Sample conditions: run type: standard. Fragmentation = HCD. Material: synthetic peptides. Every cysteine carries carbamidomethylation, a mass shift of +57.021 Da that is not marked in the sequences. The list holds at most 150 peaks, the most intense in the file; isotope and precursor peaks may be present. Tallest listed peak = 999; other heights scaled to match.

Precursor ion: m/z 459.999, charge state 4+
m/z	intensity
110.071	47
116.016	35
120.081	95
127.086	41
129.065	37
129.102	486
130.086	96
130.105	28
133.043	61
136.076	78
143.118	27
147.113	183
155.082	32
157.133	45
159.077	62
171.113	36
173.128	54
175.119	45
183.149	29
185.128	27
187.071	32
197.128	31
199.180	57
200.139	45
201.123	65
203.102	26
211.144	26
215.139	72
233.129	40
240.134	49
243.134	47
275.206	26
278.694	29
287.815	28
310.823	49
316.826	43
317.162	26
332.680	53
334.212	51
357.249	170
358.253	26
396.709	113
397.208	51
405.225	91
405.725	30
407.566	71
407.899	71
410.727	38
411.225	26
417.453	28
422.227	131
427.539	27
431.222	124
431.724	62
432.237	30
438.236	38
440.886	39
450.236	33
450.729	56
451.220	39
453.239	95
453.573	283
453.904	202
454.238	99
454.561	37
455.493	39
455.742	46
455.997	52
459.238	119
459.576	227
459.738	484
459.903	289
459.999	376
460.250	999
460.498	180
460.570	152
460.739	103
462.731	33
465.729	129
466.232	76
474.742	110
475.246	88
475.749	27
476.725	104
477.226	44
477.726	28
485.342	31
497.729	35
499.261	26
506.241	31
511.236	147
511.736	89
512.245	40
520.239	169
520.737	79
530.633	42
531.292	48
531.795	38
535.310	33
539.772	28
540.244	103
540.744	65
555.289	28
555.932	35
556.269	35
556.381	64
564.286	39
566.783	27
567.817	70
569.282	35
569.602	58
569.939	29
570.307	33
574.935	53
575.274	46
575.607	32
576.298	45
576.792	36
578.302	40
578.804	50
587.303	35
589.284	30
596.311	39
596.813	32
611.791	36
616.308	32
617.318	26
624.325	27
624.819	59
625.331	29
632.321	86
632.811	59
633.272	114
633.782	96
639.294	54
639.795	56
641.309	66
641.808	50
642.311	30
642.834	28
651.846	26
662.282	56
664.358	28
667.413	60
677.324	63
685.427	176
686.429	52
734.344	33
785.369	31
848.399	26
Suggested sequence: RQHLEQCSIEAKPLK
How sure: high, 99%
Other possibilities: -
Modifications: only the fixed ones; Neutral mass: 1835.967 Da
Annotated peaks:
129.102 y1-18
459.999 precursor^4
147.113 y1
685.427 y6
357.249 y3
520.239 b8^2
511.236 b8-18^2
422.227 b3
396.709 b6^2
476.725 b7^2
130.086 y1-17
511.736 b8-18^2+i
520.737 b8^2+i
641.309 b10^2
556.381 y5
133.043 C(cam) immonium
667.413 y6-18
332.680 b5^2
686.429 y6+i
455.997 precursor-17^4+i
397.208 b6^2+i
334.212 y6-18^2
578.804 y10-17^2
641.808 b10^2+i
110.071 H immonium
455.742 precursor-17^4
477.226 b7^2+i
455.493 precursor-18^4
535.310 b4
485.342 y4
642.311 b10^2+2i
278.694 y5^2
477.726 b7^2+2i
642.834 y11-18^2
130.105 y1-18+i
664.358 b5
651.846 y11^2
358.253 y3+i
203.102 b3-17^2